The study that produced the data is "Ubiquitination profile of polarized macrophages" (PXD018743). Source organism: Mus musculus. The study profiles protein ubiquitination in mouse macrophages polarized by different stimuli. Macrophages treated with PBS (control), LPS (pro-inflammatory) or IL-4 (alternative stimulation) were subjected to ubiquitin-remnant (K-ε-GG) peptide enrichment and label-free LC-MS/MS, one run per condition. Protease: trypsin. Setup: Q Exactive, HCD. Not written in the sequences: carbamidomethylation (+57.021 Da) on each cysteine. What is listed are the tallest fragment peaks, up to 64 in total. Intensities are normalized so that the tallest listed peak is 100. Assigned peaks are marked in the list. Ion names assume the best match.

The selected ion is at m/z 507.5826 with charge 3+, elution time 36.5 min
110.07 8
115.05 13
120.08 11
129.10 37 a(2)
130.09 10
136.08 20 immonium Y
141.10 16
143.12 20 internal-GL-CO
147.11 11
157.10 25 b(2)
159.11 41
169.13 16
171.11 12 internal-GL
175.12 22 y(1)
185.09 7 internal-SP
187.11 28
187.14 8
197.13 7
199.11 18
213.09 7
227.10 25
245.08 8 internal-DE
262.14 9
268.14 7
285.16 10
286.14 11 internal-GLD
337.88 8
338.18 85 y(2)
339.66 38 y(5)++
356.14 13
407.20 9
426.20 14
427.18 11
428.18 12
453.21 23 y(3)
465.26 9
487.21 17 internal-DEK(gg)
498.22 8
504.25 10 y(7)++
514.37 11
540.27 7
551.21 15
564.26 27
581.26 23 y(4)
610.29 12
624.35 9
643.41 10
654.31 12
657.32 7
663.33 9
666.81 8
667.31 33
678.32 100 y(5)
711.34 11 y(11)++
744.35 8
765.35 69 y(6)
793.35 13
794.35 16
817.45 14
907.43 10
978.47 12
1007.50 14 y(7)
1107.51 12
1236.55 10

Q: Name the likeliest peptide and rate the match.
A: VGLDEK(gg)SPQDYR [secure, 99%]